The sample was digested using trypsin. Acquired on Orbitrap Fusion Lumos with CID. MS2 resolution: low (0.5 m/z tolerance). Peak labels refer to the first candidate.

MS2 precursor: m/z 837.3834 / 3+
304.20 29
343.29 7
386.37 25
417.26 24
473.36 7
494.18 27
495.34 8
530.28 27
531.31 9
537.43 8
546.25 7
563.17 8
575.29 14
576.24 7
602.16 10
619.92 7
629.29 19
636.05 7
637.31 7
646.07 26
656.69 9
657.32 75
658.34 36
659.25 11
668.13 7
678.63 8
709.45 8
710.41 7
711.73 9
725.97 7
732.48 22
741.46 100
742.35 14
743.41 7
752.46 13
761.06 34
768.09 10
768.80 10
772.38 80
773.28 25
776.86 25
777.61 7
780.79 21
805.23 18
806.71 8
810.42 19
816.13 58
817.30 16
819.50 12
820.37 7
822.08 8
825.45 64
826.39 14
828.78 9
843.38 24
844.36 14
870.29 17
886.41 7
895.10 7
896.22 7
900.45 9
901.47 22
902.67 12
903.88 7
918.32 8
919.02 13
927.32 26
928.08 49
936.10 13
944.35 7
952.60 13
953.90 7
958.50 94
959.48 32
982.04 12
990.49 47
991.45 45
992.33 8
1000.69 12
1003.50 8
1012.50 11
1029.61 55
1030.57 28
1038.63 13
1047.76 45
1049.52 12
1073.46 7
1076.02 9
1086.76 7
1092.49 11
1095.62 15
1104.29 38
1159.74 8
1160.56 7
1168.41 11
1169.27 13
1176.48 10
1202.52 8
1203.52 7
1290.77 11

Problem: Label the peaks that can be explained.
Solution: 304.20 is y2, 343.29 is b1, 417.26 is y3, 494.18 is b2, 495.34 is b2 13C, 530.28 is y4, 531.31 is y4 13C, 629.29 is a3, 646.07 is y11^2, 657.32 is b3, 732.48 is b10-H2O^2, 741.46 is b10^2, 761.06 is y13^2, 772.38 is b4 or y6, 776.86 is b11^2, 825.45 is b5-H2O or y14-H2O^2, 843.38 is b5, 844.36 is b5 13C, 901.47 is y7, 927.32 is y16^2 or b14^2, 958.50 is y8, 959.48 is y8 13C, 982.04 is b15-H2O^2, 990.49 is b6, 1012.50 is y9-NH3, 1029.61 is y9, 1030.57 is y9 13C, 1038.63 is b16-H2O^2, 1047.76 is b16^2, 1073.46 is b7-H2O, 1104.29 is b17^2, 1176.48 is y10, 1202.52 is b8-H2O, 1203.52 is b8-H2O 13C

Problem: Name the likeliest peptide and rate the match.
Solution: (tmt)-LC(triox)YDAFTENM(ox)AGENQLLER
Assignment confidence: 90%

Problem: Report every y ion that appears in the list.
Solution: y2, y3, y4, y7, y8, y9, y10, y11 and y13.